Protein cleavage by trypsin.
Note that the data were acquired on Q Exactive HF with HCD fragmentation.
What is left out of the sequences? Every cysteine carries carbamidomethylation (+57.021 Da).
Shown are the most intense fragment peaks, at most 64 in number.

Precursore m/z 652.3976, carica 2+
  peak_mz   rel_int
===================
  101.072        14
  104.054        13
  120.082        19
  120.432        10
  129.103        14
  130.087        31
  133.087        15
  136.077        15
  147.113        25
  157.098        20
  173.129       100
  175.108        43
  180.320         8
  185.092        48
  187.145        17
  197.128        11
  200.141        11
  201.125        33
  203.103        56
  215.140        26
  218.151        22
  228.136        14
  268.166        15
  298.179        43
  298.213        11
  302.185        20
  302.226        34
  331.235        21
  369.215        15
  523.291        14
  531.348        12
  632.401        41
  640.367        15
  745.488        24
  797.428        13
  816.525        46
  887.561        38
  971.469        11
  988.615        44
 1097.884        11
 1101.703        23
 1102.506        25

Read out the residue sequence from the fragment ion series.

Precursor (2+) at m/z 652.3976: neutral mass 1302.781 Da.

The y ions, taken from the C-terminus, build up from water plus a proton (19.018):
y1 147.113: +128.095 = K
y2 218.151: +71.038 = A
y3 331.235: +113.084 = L/I
y5 531.348: +200.113 = a gap that may be L/I + S, or T + V (this step gives no order)
y6 632.401: +101.053 = T
y7 745.488: +113.087 = L/I
y8 816.525: +71.037 = A
y9 887.561: +71.036 = A
y10 988.615: +101.054 = T
y11 1101.703: +113.088 = L/I
Intact peptide (MH+) less the final y ion: 202.08 = a gap that may be A + M, or T + T (this step gives no order)

Together the steps give (202.08 Da)LTAALT(200.113 Da)LAK, with each open stretch written as its mass. Any L could be I.

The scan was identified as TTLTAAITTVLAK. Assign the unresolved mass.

202.08: TT, 202.095 by calculation
200.113: TV, 200.116 by calculation
The peptide's calculated mass is 1302.776 Da.

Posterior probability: 99%
Assignments:
ion	m/z
y1	147.113
y2	218.151
y3	331.235
y5	531.348
y6	632.401
y7	745.488
y8	816.525
y9	887.561
y10	988.615
y11	1101.703
b2	203.103
y1-18	129.103
y1-17	130.087
y2-18	200.141
y2-17	201.125
b2-18	185.092
b3-18	298.179
a2	175.108
internal-TL-28	187.145
internal-TL-18	197.128
internal-TL	215.140